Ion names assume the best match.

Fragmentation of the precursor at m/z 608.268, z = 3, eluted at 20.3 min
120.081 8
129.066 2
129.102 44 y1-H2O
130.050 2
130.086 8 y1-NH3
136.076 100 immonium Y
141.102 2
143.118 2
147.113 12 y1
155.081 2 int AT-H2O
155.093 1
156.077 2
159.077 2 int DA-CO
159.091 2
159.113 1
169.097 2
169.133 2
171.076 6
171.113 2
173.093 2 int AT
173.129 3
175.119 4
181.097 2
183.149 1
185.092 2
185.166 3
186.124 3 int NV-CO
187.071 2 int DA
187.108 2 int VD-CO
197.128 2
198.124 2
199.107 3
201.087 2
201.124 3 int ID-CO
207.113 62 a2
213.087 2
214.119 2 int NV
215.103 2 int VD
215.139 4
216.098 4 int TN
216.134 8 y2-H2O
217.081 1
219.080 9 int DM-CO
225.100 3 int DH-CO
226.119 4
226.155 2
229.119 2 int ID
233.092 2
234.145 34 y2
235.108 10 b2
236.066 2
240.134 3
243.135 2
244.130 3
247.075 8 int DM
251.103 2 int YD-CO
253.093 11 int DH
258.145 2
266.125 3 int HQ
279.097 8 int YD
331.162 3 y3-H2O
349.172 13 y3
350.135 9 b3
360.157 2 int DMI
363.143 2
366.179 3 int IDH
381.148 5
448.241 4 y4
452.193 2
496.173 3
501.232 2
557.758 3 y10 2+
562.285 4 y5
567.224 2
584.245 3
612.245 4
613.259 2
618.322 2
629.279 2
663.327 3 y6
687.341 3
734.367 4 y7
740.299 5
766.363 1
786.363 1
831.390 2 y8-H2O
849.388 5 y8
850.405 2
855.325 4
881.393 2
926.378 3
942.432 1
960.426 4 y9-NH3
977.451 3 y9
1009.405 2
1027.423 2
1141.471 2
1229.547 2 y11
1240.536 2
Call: AYDMIDHQDATNVDSK
Est. probability: 99%
Could also be: none
Modified residues: none
Explained intensity: 74%
Bond coverage: 13 of 15
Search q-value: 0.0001

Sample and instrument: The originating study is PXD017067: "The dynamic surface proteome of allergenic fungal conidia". Sample conditions: organism: Alternaria alternata; material: resting conidia. Proteins were subjected to digestion with trypsin. Acquisition instrument: Q Exactive.